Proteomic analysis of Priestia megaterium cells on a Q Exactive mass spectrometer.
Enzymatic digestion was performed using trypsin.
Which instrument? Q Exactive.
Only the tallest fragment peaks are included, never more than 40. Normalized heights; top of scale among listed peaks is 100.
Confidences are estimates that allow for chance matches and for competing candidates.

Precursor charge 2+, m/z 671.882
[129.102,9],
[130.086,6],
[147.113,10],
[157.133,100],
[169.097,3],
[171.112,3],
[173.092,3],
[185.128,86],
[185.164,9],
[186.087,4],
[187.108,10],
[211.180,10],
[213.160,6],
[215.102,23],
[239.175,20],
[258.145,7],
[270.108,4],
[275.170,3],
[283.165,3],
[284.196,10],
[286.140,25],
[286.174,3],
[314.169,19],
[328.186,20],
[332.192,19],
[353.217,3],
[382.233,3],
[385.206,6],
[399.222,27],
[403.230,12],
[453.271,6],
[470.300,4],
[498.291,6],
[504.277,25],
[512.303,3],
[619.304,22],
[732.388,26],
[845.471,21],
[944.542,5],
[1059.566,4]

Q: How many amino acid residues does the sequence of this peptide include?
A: The peptide has 13 residues.

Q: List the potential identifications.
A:
#1 ALVDVILDTAGQK - very high, 99%

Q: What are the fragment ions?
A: 129.102 (y1-H2O) | 130.086 (y1-NH3) | 147.113 (y1) | 157.133 (a2) | 173.092 (int. TA) | 185.128 (b2) | 185.164 (int. LV-CO) | 186.087 (int. GQ) | 187.108 (int. VD-CO) | 213.160 (int. LV) | 215.102 (int. VD) | 258.145 (y2-NH3) | 275.170 (y2) | 284.196 (b3) | 314.169 (int. VDV) | 328.186 (int. LVD) | 332.192 (y3) | 399.222 (b4) | 403.230 (y4) | 470.300 (a5) | 498.291 (b5) | 504.277 (y5) | 619.304 (y6) | 732.388 (y7) | 845.471 (y8) | 944.542 (y9) | 1059.566 (y10)